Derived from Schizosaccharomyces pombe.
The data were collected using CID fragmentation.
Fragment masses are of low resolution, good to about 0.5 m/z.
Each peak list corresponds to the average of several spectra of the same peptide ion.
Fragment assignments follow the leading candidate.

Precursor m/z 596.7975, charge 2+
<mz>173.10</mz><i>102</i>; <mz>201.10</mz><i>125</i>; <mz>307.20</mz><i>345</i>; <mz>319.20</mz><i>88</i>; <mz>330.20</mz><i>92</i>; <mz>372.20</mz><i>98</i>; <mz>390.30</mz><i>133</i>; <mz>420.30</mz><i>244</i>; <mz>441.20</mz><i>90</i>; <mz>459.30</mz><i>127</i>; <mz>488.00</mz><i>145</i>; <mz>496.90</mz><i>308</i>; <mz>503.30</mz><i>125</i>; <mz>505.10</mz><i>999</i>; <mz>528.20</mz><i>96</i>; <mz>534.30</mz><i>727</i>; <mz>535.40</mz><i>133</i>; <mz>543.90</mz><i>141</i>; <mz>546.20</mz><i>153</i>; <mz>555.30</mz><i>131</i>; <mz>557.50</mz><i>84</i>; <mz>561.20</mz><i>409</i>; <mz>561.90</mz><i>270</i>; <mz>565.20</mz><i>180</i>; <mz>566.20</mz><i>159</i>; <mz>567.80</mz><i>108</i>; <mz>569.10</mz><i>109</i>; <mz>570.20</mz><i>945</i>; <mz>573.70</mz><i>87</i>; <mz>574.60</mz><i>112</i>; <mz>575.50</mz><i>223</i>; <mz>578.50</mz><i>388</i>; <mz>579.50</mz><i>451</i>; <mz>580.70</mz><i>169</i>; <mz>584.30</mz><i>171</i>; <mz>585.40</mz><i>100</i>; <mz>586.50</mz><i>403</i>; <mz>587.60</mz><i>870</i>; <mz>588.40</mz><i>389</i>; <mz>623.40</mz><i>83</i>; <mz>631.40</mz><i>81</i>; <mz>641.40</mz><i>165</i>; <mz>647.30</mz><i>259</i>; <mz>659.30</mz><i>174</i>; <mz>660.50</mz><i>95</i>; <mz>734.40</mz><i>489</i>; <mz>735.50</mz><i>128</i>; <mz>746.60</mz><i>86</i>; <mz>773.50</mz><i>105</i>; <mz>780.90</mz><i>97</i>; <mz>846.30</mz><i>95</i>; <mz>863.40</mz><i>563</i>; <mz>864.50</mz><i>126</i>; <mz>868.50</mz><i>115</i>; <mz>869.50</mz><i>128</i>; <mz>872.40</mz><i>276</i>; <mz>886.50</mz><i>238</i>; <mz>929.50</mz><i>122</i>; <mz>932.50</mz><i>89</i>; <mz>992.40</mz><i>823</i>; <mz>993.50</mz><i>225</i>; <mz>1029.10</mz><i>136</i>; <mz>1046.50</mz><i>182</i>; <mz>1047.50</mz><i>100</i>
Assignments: {"p-H2O++": 587.60, "y8": 992.40, "y4": 534.30, "y7": 863.40, "y6": 734.40, "y2": 307.20, "y8++": 496.90, "y5": 647.30, "y3": 420.30, "b8": 886.50, "y8 M+1": 993.50, "b9": 1046.50, "b6": 659.30, "b6-H2O": 641.40, "b5": 546.20, "y4 M+1": 535.40, "y6 M+1": 735.50, "b8-NH3": 869.50, "b4": 459.30, "y7 M+1": 864.50, "b2": 201.10, "b8-H2O": 868.50, "b7": 773.50, "a2": 173.10, "b9 M+1": 1047.50, "b5-H2O": 528.20, "b3": 330.20, "b4-H2O": 441.20}
Candidate: SLEESLNIC[+57.0215]K
Probability: 99%
Modified residues: carbamidomethylation on C9
Chemical formula: C49H85N13O19S
Intensity explained: 48%
Backbone bonds with an ion: 8 of 9
From protein: Vacuolar protein sorting-associated protein 35 (vps35, O74552)
Species: Schizosaccharomyces pombe
Stretches of unproven order: S1-L2